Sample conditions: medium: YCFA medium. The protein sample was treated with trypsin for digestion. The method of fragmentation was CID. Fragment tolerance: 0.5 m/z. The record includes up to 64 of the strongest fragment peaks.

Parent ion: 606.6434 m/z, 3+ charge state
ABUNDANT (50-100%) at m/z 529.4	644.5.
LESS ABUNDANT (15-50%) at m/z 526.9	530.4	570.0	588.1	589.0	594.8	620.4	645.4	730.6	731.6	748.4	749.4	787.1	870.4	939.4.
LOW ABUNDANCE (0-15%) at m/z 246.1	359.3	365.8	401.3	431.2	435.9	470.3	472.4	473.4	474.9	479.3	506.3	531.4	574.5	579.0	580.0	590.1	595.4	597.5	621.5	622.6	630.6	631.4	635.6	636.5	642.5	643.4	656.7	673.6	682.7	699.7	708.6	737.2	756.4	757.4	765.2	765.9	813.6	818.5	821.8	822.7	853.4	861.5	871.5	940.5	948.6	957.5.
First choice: VNNGQEDISIQNFIAR
Probability correct: 0.99
Runners-up: none close
PTMs: none; Elemental formula: C77H124N24O27; Monoisotopic mass: 1816.9068 Da; Error: +0.9 ppm; Intensity explained: 52%; From protein: Condensation domain-containing protein (SAMN02745229_02180, A0A1M5ZDZ8); Residues: 281-296; Measured neutral mass: 1816.908 Da
Peak identities:
- y2, 246.1
- y3, 359.3
- b8^2, 435.9
- b9-18^2, 470.3
- y8^2, 474.9
- b9^2, 479.3
- y4, 506.3
- b10-18^2, 526.9
- y5, 620.4
- y5+i, 621.5
- b6, 642.5
- b6+i, 643.4
- y11-18^2, 644.5
- y12-18^2, 708.6
- b13^2, 730.6
- y6, 748.4
- y6+i, 749.4
- b7, 757.4
- b14^2, 787.1
- b15-18^2, 813.6
- b15^2, 822.7
- b8-17, 853.4
- y7, 861.5
- b8, 870.4
- b8+i, 871.5
- b9-18, 939.4
- b9-18+i, 940.5
- y8, 948.6
- b9, 957.5